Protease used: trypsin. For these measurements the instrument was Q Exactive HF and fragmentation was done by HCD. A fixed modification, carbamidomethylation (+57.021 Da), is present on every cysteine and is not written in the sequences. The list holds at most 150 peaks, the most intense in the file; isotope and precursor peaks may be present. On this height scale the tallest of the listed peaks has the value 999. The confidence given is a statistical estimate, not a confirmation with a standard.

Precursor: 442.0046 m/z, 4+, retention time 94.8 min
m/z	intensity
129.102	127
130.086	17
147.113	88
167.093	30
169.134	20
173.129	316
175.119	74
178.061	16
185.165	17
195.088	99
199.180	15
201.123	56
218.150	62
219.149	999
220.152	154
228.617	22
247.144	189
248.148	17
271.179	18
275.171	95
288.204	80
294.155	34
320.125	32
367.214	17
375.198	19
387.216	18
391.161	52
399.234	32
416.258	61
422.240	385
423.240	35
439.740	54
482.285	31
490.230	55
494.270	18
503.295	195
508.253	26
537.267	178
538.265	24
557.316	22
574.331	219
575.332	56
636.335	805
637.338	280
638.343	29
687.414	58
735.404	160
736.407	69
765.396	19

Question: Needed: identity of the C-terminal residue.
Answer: Arginine (R)

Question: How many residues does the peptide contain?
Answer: Length: 16 residues.

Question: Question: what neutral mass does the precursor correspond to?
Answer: The value is 1763.989 Da, the product of (m/z − 1.00728) and 4.

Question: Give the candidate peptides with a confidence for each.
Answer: SLGHVVDKELIASQLR
Confidence: 0.99

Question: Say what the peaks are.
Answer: y(1)+ 175.119; y(2)+ 288.204; y(3)+ 416.258; y(4)+ 503.295; y(5)+ 574.331; y(6)+ 687.414; b(2)+ 201.123; b(5)+ 494.270; y(2)-NH3+ 271.179; y(3)-NH3+ 399.234; a(2)+ 173.129; GHV internal 294.155; y(5)+ iso1 575.332

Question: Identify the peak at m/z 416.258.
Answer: m/z 416.258 is due to y(3)+, that is, the last 3 residues (QLR), charge 1+.

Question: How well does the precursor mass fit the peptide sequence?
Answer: Taking 442.0046 as the calculated m/z, the error equals 0.0 ppm.

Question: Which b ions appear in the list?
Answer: b2 and b5.

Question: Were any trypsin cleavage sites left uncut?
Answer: Total missed: 1 (after K8).